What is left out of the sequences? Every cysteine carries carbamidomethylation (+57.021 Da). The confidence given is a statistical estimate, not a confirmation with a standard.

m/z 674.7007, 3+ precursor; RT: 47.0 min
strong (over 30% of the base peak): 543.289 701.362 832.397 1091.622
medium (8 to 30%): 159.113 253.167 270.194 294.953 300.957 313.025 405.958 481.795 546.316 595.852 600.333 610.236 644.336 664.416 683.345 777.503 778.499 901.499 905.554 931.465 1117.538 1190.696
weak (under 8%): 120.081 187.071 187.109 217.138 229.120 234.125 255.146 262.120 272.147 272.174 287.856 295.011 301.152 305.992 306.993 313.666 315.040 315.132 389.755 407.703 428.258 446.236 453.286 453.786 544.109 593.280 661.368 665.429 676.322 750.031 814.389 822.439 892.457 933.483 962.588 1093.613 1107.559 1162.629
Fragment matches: 187.07 (internal GE) | 229.12 (internal EV) | 253.17 (b2-NH3) | 255.15 (y2-NH3) | 270.19 (b2) | 272.15 (y5^2) | 272.17 (y2) | 313.67 (y6-H2O^2) | 315.13 (internal QGE) | 407.70 (y8-H2O^2) | 446.24 (y4) | 453.29 (b8^2) | 481.80 (b9^2) | 543.29 (y5) | 546.32 (b10^2) | 595.85 (b11^2) | 644.34 (y6) | 661.37 (b12^2) | 664.42 (b6) | 683.35 (y7-H2O) | 701.36 (y7) | 777.50 (b7) | 814.39 (y8-H2O) | 832.40 (y8) | 905.55 (b8) | 931.47 (y9) | 962.59 (b9) | 1091.62 (b10) | 1117.54 (y11) | 1190.70 (b11)
Peptide call: LRPPSLLQGEVMGTPSSPR
Posterior probability: 99%
Monoisotopic mass: 2021.0728 Da
Precursor mass error: +3.7 ppm
Backbone bonds with an ion: 12 of 18
Source protein: von Willebrand factor C and EGF domain-containing protein (VWCE, Q96DN2)
Organism: Homo sapiens
Neutral mass: 2021.080 Da

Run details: Organism: Homo sapiens. Fragmentation method: HCD.